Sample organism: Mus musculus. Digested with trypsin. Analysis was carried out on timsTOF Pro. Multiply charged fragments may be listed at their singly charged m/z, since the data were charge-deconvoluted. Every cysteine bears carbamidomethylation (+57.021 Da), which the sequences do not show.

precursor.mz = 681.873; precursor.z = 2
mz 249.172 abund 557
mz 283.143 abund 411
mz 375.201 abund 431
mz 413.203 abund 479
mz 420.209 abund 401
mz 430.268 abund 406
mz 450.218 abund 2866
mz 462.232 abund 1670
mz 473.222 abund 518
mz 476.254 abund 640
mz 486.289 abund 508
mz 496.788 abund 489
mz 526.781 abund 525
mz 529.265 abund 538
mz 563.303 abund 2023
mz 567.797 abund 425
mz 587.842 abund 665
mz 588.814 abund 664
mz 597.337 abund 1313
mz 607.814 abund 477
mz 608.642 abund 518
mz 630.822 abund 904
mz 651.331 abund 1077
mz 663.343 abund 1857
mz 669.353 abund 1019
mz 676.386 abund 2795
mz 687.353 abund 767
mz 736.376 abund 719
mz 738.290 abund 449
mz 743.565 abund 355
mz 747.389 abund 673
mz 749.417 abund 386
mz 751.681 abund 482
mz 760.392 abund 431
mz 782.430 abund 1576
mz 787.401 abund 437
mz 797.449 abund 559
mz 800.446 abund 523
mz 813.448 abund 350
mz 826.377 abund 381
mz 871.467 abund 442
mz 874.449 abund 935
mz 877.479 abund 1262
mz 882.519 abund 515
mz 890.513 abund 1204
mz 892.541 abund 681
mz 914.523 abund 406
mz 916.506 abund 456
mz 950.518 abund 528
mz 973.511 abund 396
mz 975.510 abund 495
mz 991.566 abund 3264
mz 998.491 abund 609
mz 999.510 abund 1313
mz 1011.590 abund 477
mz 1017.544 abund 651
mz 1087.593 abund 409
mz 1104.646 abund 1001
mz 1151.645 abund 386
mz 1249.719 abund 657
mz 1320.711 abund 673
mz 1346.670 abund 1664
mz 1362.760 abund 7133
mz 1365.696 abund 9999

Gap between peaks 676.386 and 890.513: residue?
Here the gap is 214.127, a match for lysine (K) with hydroxyisobutyrylation with its residue mass of 214.132.

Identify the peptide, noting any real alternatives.
EEITK[hydroxyisobutyryl]ILSDTK
Assignment confidence: highly likely, 90%
Alternative assignments: nothing close

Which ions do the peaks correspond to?
y4 = 450.218, y5 = 563.303, y6 = 676.386, y7 = 890.513, y8 = 991.566, y9 = 1104.646, b4 = 473.222, b5 = 687.353, b6 = 800.446, b6-H2O = 782.430